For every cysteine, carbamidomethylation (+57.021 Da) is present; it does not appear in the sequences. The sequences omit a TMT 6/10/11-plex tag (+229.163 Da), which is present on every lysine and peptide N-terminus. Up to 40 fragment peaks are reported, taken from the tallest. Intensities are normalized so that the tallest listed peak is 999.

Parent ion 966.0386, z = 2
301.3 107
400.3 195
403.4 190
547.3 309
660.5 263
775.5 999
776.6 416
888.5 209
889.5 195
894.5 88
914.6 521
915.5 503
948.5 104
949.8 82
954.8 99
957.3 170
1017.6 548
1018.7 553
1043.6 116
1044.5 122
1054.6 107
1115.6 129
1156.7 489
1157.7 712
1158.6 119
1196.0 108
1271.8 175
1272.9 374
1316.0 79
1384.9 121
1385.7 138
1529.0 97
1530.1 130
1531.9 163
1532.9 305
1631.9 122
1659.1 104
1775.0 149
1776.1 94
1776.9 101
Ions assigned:
m/z 403.4: y(3)
m/z 914.6: y(8)
m/z 1043.6: y(9)
m/z 1156.7: y(10)
m/z 1271.8: y(11)
m/z 1384.9: y(12)
m/z 1531.9: y(13)
m/z 301.3: b(1)
m/z 400.3: b(2)
m/z 547.3: b(3)
m/z 660.5: b(4)
m/z 775.5: b(5)
m/z 888.5: b(6)
m/z 1017.6: b(7)
m/z 1529.0: b(12)
m/z 957.3: p-18^2
m/z 776.6: b(5)+i
What it could be: {"AVFLDLEPTVVDEVR": 0.99}
Mods: only the fixed ones
Molecular formula: C85[13C]4H144N19[15N]O27
Calculated mass: 1930.0614 Da
Precursor error: +0.6 ppm
Share of listed intensity explained: 53%
Backbone bonds with an ion: 8 of 14
Order taken from the database: P8-D12, E13-R15

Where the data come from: The sample was taken from Paratrimastix pyriformis. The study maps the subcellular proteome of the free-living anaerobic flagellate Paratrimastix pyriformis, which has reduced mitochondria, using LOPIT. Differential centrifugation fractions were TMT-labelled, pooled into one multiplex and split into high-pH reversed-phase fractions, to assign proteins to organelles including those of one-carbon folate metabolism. Experimental condition: material: cells; tmt channels: differential centrifugation subcellular fractions (LOPIT). The protease used was trypsin. Instrument: Orbitrap Fusion; fragmentation: CID. Fragment masses are of low resolution, good to about 0.5 m/z.